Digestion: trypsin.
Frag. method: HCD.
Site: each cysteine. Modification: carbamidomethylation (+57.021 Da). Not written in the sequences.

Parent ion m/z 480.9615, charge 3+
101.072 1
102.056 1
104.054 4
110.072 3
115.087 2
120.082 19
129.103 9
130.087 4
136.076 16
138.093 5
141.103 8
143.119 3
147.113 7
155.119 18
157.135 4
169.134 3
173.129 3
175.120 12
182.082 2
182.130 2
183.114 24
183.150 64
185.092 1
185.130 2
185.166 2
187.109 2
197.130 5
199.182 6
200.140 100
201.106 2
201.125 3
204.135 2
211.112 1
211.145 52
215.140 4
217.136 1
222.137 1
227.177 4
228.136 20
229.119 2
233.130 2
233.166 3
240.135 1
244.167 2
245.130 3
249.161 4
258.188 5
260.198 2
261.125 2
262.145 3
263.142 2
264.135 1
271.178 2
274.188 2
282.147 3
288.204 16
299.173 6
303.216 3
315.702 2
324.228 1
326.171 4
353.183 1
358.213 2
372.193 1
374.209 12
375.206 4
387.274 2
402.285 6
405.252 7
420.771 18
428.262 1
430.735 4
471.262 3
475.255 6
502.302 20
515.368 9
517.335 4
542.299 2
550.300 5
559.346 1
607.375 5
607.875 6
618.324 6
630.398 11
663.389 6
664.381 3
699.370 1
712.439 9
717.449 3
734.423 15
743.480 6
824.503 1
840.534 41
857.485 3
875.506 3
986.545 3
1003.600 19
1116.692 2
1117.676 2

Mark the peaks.
147.11 = y1 +K; 303.22 = y2 +R; 402.29 = y3 +V; 515.37 = y4 +I; 258.19 = y4++; 630.40 = y5 +D; 315.70 = y5++; 743.48 = y6 +L; 840.53 = y7 +P; 420.77 = y7++; 1003.60 = y8 +Y; 502.30 = y8++; 1116.69 = y9 +I; 607.38 = y10++ +P; 405.25 = y10+++; 228.14 = b2 +NL; 129.10 = y1-H2O; 130.09 = y1-NH3; 211.11 = b2-NH3; 200.14 = a2; 324.23 = int LPI; 326.17 = int PLD; 374.21 = int PIY; 471.26 = int PIYP; 699.37 = int PIYPLD; 136.08 = Imm-Y; 607.88 = y10++ M+1

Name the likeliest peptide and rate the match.
NLPIYPLDIVRK
Confidence: firm